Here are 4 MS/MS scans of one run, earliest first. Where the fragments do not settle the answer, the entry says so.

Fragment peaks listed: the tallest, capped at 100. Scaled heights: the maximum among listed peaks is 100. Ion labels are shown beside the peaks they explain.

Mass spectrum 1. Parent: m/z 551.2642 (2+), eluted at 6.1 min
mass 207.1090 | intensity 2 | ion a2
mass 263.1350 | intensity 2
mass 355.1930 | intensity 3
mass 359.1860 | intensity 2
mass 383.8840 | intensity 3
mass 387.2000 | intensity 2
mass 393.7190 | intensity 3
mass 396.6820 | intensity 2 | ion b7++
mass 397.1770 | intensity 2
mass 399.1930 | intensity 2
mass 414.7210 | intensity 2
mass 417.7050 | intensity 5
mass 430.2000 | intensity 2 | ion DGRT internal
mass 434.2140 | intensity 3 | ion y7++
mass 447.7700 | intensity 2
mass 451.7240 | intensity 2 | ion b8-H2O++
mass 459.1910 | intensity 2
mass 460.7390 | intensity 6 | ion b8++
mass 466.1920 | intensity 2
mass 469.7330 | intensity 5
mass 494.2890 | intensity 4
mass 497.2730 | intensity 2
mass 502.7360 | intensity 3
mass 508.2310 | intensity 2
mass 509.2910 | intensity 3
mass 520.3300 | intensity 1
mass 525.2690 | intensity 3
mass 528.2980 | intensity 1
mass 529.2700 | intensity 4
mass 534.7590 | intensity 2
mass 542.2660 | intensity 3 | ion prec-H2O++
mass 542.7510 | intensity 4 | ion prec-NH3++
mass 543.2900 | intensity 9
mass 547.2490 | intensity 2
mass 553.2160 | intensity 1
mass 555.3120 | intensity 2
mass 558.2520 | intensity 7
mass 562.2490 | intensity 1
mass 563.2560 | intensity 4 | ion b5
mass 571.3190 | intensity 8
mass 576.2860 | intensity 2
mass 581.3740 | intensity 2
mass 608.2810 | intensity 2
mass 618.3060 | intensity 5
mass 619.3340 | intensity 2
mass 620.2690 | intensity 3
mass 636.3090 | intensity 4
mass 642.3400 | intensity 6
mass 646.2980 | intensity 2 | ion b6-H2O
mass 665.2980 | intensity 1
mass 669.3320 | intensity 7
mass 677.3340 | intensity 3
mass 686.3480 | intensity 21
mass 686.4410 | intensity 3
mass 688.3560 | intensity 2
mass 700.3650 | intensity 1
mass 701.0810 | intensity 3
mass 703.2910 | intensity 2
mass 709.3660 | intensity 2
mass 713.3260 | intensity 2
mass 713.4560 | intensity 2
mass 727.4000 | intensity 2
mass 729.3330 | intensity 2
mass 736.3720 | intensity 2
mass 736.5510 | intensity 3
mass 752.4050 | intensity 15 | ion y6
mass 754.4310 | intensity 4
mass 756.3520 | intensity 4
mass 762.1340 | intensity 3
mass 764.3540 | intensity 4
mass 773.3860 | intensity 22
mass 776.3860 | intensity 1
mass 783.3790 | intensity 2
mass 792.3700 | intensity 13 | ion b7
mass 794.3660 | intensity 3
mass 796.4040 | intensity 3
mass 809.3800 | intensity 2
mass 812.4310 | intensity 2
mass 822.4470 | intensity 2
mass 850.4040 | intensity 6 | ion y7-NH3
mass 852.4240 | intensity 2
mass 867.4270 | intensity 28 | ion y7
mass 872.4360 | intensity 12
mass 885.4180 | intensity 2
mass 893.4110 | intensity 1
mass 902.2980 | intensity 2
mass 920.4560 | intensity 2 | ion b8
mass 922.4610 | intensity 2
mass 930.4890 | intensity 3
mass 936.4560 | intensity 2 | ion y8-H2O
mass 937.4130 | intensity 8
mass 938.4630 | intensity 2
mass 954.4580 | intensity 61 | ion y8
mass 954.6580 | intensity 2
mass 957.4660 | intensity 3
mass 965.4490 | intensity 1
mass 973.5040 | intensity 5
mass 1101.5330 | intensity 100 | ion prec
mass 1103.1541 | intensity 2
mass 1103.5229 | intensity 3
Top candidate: FSDGRTQKY (probable)
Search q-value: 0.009

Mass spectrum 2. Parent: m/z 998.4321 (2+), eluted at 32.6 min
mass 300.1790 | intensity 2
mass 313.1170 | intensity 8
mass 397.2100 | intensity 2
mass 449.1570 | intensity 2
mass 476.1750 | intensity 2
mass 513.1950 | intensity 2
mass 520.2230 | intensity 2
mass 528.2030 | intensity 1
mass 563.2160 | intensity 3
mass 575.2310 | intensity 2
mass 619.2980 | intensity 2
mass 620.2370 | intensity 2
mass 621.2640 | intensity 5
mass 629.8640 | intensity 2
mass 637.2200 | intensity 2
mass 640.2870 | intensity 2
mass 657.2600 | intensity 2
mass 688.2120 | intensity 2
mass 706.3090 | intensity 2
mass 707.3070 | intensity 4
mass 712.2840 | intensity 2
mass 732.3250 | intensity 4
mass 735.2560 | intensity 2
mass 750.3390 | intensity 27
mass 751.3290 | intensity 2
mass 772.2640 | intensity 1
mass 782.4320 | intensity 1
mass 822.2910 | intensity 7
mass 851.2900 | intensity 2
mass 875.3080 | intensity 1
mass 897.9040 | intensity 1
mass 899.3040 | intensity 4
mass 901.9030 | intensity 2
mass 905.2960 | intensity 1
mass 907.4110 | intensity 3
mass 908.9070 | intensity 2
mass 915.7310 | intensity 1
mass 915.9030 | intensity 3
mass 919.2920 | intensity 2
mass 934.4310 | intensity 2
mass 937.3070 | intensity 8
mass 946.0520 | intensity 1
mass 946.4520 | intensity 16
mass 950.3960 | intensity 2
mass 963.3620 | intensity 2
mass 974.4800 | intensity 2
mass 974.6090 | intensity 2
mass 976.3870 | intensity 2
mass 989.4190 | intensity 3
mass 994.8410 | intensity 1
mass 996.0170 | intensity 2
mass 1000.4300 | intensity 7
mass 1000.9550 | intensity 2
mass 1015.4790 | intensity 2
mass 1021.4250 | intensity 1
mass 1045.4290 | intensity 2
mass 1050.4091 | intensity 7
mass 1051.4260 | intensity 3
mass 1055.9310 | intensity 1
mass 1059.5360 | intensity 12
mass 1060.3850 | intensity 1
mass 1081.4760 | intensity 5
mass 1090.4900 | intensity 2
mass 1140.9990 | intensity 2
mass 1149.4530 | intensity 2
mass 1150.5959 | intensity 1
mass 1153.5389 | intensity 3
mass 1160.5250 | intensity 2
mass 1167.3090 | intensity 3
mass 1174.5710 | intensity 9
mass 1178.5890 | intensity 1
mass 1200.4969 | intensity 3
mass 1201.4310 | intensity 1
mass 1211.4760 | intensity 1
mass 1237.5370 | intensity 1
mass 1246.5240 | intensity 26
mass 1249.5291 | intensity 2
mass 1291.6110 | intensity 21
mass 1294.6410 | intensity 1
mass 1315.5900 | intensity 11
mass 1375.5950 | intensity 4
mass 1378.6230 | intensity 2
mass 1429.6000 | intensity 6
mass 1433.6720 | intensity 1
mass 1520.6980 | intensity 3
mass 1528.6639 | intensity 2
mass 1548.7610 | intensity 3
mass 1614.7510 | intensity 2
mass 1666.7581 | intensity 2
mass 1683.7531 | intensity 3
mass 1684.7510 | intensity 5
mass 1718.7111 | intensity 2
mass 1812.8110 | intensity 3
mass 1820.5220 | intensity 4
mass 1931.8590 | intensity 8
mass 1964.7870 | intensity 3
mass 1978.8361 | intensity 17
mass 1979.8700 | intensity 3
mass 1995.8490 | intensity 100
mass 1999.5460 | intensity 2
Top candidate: unidentified

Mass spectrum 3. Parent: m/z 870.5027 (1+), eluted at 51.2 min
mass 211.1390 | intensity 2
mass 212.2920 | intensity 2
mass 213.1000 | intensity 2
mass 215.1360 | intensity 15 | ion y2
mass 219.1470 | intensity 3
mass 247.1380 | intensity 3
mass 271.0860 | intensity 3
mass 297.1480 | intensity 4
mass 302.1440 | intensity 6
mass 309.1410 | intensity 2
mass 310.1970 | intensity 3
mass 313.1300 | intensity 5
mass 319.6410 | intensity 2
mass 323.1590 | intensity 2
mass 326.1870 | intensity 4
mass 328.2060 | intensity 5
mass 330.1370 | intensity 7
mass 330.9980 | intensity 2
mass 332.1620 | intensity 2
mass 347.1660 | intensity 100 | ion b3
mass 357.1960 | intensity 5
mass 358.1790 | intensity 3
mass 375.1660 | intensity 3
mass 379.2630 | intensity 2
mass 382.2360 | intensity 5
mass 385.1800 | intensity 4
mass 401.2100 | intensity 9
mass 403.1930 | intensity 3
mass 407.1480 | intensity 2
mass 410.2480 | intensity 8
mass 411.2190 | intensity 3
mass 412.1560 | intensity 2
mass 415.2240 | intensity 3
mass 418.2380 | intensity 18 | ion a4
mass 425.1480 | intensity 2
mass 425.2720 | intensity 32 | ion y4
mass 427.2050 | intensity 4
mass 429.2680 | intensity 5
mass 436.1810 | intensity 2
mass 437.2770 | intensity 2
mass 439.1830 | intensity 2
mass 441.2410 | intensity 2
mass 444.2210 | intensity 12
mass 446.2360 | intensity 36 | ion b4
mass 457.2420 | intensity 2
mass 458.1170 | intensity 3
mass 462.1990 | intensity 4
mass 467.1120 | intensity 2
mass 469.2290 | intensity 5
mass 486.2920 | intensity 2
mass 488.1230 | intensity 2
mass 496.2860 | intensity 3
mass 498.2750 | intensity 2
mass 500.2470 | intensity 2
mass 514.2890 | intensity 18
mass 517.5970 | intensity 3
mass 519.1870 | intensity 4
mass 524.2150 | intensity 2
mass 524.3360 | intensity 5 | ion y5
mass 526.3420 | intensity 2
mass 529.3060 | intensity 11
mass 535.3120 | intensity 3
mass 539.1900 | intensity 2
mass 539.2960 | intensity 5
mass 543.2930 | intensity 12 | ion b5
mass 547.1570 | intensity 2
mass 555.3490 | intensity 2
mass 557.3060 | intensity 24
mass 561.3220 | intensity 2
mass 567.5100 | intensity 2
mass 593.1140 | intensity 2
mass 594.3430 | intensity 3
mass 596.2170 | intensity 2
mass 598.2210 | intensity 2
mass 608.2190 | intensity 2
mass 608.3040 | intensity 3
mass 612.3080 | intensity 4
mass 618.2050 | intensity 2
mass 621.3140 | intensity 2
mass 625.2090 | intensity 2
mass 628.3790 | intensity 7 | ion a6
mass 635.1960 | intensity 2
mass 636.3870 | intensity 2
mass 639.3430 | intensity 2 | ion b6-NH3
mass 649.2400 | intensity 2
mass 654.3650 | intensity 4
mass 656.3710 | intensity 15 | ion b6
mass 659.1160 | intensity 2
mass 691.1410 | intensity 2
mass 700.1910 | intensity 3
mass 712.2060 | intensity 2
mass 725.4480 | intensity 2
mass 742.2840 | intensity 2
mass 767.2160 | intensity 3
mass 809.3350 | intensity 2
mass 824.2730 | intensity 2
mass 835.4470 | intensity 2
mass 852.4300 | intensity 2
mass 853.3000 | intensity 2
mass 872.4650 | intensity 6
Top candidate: AQFVPLPV (probable)
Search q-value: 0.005

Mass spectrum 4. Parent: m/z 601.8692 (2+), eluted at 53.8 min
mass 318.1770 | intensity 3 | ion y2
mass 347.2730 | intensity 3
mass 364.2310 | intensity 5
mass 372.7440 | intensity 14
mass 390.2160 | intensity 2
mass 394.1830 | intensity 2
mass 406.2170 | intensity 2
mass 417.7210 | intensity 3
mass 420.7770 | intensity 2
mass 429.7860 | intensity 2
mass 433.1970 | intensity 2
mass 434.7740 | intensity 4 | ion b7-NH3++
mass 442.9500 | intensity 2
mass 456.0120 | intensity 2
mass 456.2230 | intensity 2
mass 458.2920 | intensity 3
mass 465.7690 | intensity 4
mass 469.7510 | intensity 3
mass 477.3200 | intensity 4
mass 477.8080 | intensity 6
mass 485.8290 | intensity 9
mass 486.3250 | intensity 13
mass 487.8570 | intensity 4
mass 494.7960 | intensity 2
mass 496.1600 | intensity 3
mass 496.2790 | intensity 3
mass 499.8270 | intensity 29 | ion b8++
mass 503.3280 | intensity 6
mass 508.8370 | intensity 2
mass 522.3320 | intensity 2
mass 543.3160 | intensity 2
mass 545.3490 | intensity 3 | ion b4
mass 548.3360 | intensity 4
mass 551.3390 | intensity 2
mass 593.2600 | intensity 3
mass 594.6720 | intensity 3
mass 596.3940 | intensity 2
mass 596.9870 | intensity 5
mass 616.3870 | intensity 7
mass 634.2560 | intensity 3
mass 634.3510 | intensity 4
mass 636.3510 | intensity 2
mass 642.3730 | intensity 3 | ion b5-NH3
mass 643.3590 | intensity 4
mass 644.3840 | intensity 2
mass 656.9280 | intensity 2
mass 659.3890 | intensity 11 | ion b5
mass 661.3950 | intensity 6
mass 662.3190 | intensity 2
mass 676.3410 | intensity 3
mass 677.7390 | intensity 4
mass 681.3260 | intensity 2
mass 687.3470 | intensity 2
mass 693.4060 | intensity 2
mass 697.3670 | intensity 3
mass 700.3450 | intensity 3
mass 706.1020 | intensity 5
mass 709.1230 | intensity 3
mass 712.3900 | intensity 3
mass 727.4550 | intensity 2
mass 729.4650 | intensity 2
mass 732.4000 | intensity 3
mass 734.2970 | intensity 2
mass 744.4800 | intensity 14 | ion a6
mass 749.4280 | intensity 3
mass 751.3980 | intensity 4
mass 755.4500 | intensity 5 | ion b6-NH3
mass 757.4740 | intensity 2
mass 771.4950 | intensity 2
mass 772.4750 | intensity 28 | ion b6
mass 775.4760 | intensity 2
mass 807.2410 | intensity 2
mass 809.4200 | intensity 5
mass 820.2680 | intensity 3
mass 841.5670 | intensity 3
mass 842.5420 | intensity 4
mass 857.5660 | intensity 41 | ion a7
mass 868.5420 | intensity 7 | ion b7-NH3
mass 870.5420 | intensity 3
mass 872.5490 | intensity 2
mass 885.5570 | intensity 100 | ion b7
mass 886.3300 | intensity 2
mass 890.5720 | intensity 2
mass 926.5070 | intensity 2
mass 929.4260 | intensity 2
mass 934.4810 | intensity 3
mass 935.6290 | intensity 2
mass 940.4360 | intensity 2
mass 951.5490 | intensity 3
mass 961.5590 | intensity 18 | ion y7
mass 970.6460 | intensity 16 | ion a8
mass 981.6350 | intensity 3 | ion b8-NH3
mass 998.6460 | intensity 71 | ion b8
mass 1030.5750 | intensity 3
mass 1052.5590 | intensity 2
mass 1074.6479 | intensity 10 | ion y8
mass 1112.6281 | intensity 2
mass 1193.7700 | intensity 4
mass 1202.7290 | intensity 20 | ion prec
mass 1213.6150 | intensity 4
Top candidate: KLFRNILLW (probable)
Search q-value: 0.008

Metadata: Sample species: Homo sapiens. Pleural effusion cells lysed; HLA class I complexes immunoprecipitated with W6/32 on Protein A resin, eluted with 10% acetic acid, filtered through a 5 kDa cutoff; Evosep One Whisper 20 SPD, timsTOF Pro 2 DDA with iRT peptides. Conditions of this sample: material: pleural effusion cells; clinical group: epithelioid malignant pleural mesothelioma; extract: HLA class I peptides (W6/32 immunoprecipitation). Peptides analyzed as is, no protease digest. Analysis was carried out on Bruker Daltonics timsTOF series.